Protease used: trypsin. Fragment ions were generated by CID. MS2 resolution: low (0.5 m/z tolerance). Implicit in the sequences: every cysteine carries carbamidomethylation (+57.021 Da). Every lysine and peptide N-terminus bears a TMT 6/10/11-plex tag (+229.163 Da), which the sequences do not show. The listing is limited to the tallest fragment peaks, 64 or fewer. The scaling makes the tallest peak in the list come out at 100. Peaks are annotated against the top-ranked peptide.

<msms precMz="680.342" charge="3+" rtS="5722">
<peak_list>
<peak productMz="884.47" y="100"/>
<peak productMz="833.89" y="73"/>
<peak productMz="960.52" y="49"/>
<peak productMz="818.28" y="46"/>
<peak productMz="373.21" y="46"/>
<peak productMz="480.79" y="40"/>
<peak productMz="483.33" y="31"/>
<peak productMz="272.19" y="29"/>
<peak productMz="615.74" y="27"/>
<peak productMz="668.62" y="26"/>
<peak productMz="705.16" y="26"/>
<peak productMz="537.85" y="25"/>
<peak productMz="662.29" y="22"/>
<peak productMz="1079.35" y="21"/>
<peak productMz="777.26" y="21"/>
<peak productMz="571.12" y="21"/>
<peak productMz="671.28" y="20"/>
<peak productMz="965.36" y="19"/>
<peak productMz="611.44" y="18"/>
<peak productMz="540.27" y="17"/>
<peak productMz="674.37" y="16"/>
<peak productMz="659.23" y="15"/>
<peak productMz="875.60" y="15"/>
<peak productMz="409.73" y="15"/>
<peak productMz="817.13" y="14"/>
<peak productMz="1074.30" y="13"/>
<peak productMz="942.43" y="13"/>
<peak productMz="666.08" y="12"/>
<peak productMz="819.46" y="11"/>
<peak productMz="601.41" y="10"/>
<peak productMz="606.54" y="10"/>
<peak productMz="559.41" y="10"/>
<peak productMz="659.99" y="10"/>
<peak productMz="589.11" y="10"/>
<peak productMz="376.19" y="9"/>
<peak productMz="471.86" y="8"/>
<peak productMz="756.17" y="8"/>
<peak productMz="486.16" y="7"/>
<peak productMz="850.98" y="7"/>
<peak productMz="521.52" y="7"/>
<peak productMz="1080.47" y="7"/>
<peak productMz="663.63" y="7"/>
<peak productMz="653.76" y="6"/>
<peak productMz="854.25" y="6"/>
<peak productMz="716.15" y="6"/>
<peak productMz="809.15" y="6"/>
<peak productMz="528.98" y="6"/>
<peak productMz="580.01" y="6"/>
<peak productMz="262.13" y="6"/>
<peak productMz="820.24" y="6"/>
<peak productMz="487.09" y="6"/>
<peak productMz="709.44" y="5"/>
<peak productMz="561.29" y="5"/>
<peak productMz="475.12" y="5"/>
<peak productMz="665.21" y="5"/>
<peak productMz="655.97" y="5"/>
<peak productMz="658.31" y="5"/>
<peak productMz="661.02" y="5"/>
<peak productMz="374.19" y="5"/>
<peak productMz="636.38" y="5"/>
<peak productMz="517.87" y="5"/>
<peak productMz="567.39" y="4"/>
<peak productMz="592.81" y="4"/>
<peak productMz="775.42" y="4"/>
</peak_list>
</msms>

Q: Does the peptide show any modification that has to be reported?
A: Nope.

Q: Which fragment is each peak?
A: 272.19 -> y2; 373.21 -> y3; 486.16 -> y4; 601.41 -> y5; 716.15 -> y6; 960.52 -> y8; 480.79 -> y8^2; 1074.30 -> y9; 537.85 -> y9^2; 611.44 -> y10^2; 705.16 -> b4; 818.28 -> b5; 965.36 -> b6; 483.33 -> b6^2; 1079.35 -> b7; 540.27 -> b7^2; 662.29 -> b9^2; 777.26 -> b11^2; 833.89 -> b12^2; 884.47 -> b13^2; 471.86 -> y8-18^2; 875.60 -> b13-18^2; 589.11 -> b8^2 or b3-17; 674.37 -> prec-18^3; 374.19 -> y3 13C; 819.46 -> b5 13C; 1080.47 -> b7 13C

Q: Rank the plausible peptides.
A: {"SCEVLFNPFDDITPR": "confident"}

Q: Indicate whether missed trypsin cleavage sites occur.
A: Zero.

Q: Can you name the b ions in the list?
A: b4, b5, b6, b7, b9, b11, b12 and b13.

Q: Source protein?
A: Spliceosome-associated protein CWC27 homolog (Cwc27, Q3TKY6), residues 163 to 177.